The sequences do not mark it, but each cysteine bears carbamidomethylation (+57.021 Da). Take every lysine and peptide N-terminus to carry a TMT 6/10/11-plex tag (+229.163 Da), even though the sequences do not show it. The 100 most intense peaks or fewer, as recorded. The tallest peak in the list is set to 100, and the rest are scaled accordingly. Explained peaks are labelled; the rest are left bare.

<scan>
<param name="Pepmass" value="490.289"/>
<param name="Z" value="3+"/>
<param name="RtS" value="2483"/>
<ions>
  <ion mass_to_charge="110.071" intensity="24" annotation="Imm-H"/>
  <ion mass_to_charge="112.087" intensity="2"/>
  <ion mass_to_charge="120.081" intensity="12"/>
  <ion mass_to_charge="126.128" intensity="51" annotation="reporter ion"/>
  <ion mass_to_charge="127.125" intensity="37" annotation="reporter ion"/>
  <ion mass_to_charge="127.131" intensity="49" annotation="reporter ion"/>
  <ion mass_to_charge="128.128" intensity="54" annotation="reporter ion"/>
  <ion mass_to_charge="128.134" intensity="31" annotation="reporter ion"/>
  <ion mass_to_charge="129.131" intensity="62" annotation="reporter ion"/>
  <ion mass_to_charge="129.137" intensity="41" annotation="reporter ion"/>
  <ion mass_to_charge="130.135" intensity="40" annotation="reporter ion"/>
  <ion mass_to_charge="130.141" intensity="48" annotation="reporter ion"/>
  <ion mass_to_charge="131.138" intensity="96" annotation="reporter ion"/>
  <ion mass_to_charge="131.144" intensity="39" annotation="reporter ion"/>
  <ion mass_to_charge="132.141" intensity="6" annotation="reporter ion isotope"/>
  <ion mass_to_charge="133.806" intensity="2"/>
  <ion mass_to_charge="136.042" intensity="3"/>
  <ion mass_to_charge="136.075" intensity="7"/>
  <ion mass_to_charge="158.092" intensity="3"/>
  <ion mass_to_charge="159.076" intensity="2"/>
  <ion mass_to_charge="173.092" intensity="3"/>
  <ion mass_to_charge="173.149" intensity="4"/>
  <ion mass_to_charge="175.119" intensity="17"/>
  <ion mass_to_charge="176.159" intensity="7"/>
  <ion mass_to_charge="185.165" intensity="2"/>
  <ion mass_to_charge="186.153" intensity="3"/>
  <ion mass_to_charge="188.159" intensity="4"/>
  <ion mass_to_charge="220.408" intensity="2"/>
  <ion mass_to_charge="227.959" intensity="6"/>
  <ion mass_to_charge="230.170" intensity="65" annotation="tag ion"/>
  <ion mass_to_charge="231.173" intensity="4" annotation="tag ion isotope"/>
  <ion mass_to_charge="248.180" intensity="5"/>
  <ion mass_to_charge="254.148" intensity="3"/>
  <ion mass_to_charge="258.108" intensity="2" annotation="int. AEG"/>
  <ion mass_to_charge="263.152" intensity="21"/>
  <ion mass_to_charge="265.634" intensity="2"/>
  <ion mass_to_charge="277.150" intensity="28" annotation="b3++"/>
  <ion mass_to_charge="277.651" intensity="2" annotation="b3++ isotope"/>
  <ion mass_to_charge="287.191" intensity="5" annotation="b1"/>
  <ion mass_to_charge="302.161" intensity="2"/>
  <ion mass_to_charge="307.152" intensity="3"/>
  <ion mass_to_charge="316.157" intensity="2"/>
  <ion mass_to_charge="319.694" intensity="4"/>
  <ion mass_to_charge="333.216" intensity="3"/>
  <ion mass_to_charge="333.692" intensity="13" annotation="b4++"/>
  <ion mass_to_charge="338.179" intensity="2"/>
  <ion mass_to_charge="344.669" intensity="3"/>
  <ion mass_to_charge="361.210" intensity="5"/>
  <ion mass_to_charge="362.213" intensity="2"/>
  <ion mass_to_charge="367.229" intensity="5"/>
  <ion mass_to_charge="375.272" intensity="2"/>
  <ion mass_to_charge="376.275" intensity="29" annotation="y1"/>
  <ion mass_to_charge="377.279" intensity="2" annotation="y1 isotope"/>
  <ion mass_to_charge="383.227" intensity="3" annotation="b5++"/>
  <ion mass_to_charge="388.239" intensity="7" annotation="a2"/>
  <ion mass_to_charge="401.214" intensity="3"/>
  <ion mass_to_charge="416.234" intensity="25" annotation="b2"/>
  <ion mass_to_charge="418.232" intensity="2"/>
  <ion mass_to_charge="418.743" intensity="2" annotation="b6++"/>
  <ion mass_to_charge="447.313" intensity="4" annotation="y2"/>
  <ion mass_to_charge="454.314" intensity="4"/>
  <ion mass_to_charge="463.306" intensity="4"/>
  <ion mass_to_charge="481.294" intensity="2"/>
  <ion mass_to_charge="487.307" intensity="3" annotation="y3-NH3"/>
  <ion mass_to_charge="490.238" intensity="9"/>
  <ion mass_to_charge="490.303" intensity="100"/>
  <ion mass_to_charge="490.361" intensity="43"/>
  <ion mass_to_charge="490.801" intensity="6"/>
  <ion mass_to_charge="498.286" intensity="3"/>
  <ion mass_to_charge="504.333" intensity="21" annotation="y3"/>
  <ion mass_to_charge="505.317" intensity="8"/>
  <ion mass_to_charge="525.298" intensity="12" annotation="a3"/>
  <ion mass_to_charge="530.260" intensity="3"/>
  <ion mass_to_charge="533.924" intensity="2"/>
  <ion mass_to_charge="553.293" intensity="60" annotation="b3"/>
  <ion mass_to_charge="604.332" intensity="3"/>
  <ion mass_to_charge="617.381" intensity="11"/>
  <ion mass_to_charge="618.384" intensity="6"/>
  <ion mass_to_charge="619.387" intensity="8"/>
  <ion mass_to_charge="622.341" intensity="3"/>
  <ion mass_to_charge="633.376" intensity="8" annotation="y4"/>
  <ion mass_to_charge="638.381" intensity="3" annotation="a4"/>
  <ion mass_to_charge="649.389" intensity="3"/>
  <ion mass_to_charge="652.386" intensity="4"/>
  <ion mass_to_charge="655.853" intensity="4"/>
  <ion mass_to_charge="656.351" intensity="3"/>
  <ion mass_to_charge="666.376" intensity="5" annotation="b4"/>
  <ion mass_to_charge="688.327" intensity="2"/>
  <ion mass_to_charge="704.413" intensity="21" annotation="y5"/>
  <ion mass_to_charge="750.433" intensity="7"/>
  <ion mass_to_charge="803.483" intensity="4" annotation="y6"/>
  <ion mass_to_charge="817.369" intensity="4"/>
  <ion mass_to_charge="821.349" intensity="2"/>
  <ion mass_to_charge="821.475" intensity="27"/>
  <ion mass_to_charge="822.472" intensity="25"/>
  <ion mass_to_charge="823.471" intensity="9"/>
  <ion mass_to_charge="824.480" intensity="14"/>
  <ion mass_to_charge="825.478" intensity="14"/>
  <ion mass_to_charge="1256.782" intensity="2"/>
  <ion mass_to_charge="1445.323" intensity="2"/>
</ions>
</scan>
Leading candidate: GEHLVAEGAK (prob. 0.99)
Formula: C59[13C]8H111N15[15N]2O19 | Calculated mass: 1467.8451 Da | Protein: Probable prefoldin subunit 2 (Pfdn2, Q9VTE5) | Protein positions: 117-126 | Precursor neutral mass: 1467.845 Da | Order not fixed by the main ion series: none

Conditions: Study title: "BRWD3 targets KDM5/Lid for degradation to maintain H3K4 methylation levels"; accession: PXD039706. The analysed material came from Drosophila melanogaster. The sample: material: embryos; time: 18-24 h after egg laying; extract: anti-HA immunoprecipitation; mixed conditions: BRWD3-HA IP and Oregon-R control IP, 3 replicates each. Digestion enzyme: trypsin. Note that the data were acquired on Orbitrap Fusion with HCD fragmentation.